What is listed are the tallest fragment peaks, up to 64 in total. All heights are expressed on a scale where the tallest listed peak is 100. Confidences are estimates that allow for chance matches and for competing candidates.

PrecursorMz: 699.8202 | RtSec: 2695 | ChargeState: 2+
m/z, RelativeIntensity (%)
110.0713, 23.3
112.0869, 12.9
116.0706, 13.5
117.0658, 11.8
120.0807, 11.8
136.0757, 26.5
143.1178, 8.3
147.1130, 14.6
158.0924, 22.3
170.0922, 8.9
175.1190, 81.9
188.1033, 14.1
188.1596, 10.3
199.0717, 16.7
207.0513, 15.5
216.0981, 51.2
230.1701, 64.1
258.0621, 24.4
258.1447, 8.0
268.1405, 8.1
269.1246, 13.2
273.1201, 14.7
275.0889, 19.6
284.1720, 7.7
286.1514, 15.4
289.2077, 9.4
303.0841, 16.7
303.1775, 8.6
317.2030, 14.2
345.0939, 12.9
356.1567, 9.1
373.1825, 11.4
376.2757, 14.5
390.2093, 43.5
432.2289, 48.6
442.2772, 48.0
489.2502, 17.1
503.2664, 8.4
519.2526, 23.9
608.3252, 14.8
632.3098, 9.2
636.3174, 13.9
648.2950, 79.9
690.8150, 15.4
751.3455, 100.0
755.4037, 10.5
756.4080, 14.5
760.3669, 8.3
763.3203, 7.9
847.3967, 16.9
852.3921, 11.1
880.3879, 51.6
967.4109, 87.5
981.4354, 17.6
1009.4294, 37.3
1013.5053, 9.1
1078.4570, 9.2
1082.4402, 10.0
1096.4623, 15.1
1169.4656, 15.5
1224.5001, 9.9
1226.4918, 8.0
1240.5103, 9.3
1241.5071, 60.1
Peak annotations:
112.09 → R-NH3 immonium
120.08 → F immonium
158.09 → y1-NH3
175.12 → y1
188.10 → internal SQ-CO
216.10 → internal SQ
230.17 → cleaved tag
286.15 → y2-NH3
289.21 → a1
303.18 → y2
317.20 → b1
373.18 → y3-NH3
390.21 → y3
432.23 → b2
489.25 → b3
519.25 → y4
608.33 → a4
636.32 → b4
648.30 → y5
690.82 → prec-H2O^2+
751.35 → b5
763.32 → y6
852.39 → a6
880.39 → b6
967.41 → y8
981.44 → a7
1009.43 → b7
1078.46 → b8-H2O
1082.44 → y9
1096.46 → b8
ID: (tmt)-SDGFDEESQR - near certain, 99%
PTMs: a TMT 6/10/11-plex tag on the N-terminus; Chemical formula: C54[13C]4H88N15[15N]O24; Calculated monoisotopic mass: 1397.6262 Da; Precursor error: -0.2 ppm; Share of listed intensity explained: 64%; Species: Homo sapiens; Observed mass: 1397.626 Da; Stretches of unproven order: none

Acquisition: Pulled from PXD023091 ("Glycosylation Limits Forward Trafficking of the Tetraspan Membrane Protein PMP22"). The sample comes from Homo sapiens. Sample conditions: strain: HEK293; material: cell lysate; treatment: anti-myc co-immunoprecipitation (PMP22 bait); extract: anti-myc immunoprecipitate; method: TMT 6-plex, MudPIT LC-MS/MS. Proteins were cut into peptides with trypsin. The spectra were recorded with HCD fragmentation.